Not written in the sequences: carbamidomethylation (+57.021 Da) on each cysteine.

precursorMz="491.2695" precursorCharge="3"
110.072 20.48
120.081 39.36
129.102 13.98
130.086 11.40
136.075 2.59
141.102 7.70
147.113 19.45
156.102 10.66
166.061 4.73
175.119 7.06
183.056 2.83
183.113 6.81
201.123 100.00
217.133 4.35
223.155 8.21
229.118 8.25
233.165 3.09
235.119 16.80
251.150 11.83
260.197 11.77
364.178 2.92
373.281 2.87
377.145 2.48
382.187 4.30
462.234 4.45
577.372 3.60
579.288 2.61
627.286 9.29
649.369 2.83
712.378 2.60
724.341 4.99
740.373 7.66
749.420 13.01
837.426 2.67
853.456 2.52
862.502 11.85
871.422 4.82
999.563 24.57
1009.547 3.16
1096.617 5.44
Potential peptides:
* DIFPHLGDGFILK | 99%
Modified residues: none
Formula: C71H106N16O18
Matched intensity: 77%
Bond coverage: 9 of 12
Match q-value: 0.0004
Precursor neutral mass: 1470.787 Da
Fragment ions: 201.123: a2; 120.081: F immonium; 999.563: y9; 110.072: H immonium; 147.113: y1; 235.119: internal PH; 129.102: y1-H2O; 749.420: y7; 862.502: y8; 251.150: internal HL; 260.197: y2; 130.086: y1-NH3; 229.118: b2; 223.155: internal HL-CO; 1096.617: y10; 382.187: internal FPH; 577.372: y5; 373.281: y3; 377.145: internal GDGF

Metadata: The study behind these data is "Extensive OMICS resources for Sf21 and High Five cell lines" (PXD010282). The study's record names Spodoptera frugiperda and Trichoplusia ni. Recorded for this sample: strain: Sf21; material: cells; extract: tryptic peptides, high pH reversed-phase prefractionated; method: MaxQuant Andromeda peak list, HCD FTMS. Protein cleavage by trypsin. The peak lists were processed by MaxQuant, which moves fragments of known charge to their 1+ m/z.